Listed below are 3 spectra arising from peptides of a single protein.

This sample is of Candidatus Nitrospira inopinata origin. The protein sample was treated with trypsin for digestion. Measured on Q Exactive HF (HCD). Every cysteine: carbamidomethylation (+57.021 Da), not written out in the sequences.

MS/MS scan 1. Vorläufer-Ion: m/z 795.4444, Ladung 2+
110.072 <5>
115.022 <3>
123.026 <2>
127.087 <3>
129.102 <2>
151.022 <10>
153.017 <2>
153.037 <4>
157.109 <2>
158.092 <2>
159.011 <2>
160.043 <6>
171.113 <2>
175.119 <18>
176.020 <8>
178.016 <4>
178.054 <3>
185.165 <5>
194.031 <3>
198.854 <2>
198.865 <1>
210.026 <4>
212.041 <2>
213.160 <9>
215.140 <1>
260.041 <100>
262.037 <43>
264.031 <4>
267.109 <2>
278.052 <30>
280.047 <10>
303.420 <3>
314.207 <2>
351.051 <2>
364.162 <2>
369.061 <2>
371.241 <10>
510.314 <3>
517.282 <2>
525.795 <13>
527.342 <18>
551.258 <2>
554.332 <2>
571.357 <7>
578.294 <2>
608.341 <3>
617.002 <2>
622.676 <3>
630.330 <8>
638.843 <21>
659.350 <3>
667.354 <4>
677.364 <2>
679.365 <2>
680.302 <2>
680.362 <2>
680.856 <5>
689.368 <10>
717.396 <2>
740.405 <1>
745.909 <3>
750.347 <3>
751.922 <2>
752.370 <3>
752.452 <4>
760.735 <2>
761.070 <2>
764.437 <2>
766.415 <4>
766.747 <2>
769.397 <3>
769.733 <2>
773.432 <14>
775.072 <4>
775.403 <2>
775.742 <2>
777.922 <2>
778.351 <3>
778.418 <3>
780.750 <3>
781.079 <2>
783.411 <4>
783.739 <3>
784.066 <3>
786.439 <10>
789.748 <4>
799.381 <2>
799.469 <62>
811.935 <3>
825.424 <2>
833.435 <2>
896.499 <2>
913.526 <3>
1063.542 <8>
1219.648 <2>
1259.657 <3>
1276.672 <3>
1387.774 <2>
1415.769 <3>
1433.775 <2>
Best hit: VITPEHLTGDRPVR
Confidence: 0.99
Annotation: 110.072 Imm-H, 157.109 y1-H2O, 158.092 y1-NH3, 175.119 y1, 185.165 a2, 213.160 b2, 314.207 b3, 364.162 int PEH, 371.241 y3, 510.314 y4-NH3, 517.282 y9-NH3 2+, 525.795 y9 2+, 527.342 y4, 578.294 int PEHLT, 630.330 y11-NH3 2+, 638.843 y11 2+, 659.350 b6-H2O, 677.364 b6, 680.362 y12-H2O 2+, 680.856 y12-NH3 2+, 689.368 y12 2+, 745.909 y13 2+, 783.411 y7-NH3, 786.439 prec-H2O 2+, 896.499 y8-NH3, 913.526 y8, 1063.542 b10, 1219.648 b11, 1259.657 y11-NH3, 1276.672 y11, 1387.774 a13, 1415.769 b13

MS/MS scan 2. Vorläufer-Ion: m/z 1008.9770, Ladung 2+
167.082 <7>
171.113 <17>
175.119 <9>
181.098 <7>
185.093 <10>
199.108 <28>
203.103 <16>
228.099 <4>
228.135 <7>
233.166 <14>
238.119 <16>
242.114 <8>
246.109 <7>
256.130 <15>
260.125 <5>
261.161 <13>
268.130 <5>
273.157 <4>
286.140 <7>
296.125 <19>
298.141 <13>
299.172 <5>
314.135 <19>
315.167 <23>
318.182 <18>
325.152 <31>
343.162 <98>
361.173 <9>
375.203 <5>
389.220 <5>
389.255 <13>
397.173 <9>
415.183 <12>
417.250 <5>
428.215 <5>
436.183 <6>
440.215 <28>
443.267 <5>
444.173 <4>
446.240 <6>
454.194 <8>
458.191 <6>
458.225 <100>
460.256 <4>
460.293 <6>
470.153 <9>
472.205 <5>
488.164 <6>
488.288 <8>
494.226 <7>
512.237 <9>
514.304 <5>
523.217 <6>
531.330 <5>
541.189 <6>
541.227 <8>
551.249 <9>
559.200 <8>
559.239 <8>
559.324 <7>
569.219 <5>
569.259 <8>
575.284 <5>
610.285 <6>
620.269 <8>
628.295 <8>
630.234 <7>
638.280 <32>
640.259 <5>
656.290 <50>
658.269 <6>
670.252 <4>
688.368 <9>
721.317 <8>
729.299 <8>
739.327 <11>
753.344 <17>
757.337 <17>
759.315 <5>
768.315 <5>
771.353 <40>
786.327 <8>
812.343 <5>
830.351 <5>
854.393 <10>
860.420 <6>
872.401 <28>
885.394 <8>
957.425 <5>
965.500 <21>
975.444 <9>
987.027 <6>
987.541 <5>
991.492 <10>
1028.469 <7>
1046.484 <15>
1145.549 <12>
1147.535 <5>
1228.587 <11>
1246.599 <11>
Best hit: FIGVAAEGDDAVTPSEPTGSP
Confidence: 0.99
Annotation: 171.113 int IG, 181.098 int TP-H2O, 185.093 y2-H2O, 199.108 int TP, 203.103 y2, 228.099 int TGS-H2O, 228.135 int GVA, 233.166 a2, 238.119 int PTG-H2O, 242.114 y3-H2O, 246.109 int TGS, 256.130 int PTG, 260.125 y3, 261.161 b2, 286.140 int DAV, 296.125 int PSE-H2O, 299.172 int GVAA, 314.135 int PSE, 318.182 b3, 343.162 y4-H2O, 361.173 y4, 389.255 a4, 415.183 int TPSE, 417.250 b4, 440.215 y5-H2O, 458.225 y5, 460.293 a5, 488.288 b5, 512.237 int PSEPT, 531.330 a6, 559.324 b6, 569.259 y6-H2O, 656.290 y7-H2O, 688.368 b7, 753.344 y8-H2O, 771.353 y8, 854.393 y9-H2O, 860.420 b9, 872.401 y9, 957.425 b10-H2O, 975.444 b10, 1028.469 b11-H2O, 1046.484 b11, 1145.549 b12, 1228.587 b13-H2O, 1246.599 b13

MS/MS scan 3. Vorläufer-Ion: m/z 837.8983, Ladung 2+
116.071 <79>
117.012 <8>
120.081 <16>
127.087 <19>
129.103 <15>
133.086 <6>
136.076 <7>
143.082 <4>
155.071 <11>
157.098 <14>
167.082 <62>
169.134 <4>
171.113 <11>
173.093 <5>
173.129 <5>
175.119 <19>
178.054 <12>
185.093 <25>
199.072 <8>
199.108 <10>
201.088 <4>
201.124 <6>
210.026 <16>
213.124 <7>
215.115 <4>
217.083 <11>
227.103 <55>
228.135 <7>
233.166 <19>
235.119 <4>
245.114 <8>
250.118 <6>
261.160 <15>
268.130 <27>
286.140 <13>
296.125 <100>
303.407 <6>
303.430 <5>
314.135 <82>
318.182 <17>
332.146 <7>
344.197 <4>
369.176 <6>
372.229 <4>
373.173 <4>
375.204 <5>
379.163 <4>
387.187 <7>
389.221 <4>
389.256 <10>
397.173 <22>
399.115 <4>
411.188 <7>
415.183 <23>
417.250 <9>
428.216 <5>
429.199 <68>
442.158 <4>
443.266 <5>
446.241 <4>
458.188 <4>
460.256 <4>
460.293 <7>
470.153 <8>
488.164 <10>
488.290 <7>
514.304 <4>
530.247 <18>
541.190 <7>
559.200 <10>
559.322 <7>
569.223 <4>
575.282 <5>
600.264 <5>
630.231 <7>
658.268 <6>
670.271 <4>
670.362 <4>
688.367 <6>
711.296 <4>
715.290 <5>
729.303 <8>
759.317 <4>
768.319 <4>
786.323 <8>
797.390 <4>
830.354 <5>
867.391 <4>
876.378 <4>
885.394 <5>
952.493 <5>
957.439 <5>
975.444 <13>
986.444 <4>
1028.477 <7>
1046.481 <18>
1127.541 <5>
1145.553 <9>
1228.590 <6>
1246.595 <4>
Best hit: FIGVAAEGDDAVTPSEP
Confidence: 0.99
Annotation: 116.071 y1, 120.081 Imm-F, 129.103 int GV-CO, 143.082 int AA, 157.098 int GV, 167.082 int PS-H2O, 171.113 int IG, 173.093 int AE-CO, 173.129 int VT-CO, 185.093 int PS, 199.072 int SE-H2O, 199.108 int TP, 201.088 int AE, 201.124 int VT, 217.083 int SE, 227.103 y2-H2O, 228.135 int GVA, 233.166 a2, 245.114 y2, 261.160 b2, 286.140 int DAV, 314.135 y3-H2O, 318.182 b3, 332.146 y3, 387.187 int DAVT, 389.256 a4, 411.188 y4-H2O, 415.183 int TPSE, 417.250 b4, 429.199 y4, 460.293 a5, 488.290 b5, 530.247 y5, 559.322 b6, 670.362 b7-H2O, 688.367 b7, 957.439 b10-H2O, 975.444 b10, 1028.477 b11-H2O, 1046.481 b11, 1127.541 b12-H2O, 1145.553 b12, 1228.590 b13-H2O, 1246.595 b13

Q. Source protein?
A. Uncharacterized protein (NITINOP_1089, A0A0S4KRW8).

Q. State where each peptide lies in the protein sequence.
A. VITPEHLTGDRPVR (94-107), FIGVAAEGDDAVTPSEP (108-124), FIGVAAEGDDAVTPSEPTGSP (108-128).

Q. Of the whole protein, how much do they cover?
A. 35 of 130 residues (27%).